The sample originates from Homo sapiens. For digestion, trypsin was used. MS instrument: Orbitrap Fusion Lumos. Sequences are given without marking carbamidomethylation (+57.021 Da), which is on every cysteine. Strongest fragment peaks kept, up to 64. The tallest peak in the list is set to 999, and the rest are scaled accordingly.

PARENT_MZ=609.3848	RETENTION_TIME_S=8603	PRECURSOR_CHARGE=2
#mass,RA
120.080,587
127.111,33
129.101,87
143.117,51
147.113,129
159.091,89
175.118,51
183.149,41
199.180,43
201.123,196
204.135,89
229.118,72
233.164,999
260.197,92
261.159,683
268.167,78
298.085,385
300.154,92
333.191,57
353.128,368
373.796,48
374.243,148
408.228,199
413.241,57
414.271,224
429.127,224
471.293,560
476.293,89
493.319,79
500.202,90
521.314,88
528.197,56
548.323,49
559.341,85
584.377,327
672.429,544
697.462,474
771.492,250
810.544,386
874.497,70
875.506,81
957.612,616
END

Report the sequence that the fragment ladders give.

The precursor ion at m/z 609.3848 carries charge 2+, so its neutral mass is 1216.755 Da.

y series read C-terminus first; origin at water plus a proton (19.018):
y1 147.113: +128.095 = K
y2 204.135: +57.022 = G
y4 414.271: +210.136 = perhaps L/I + P (order unknown)
y5 471.293: +57.022 = G
y6 584.377: +113.084 = L/I
y7 697.462: +113.085 = L/I
y8 810.544: +113.082 = L/I
y9 957.612: +147.068 = F
Subtract the last y ion from the whole peptide (MH+): 260.15 = perhaps F + L/I (order unknown)

Reading from the N-terminal end, the b series starts at a proton (1.007):
b2 261.159: +260.152 = perhaps F + L/I (order unknown)
b3 408.228: +147.069 = F
b4 521.314: +113.086 = L/I

Sequence with mass gaps: {260.152}FLLLG{210.136}GK. Mass does not tell L from I, so L stands for either.

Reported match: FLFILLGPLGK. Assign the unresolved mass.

260.152 Da is FL, whose residues add up to 260.152.
210.136 Da is PL, whose residues add up to 210.137.
The whole peptide comes to 1216.758 Da, against 1216.755 measured.

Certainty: confident, 99%
Labelled peaks:
a2 233.164
b2 261.159
y9 957.612
immonium F 120.080
y5 471.293
y7 697.462
y8 810.544
y6 584.377
y4 414.271
b3 408.228
internal LFI 374.243
y1 147.113
y2 204.135
b4 521.314
y1-H2O 129.101
a4 493.319
internal LGP 268.167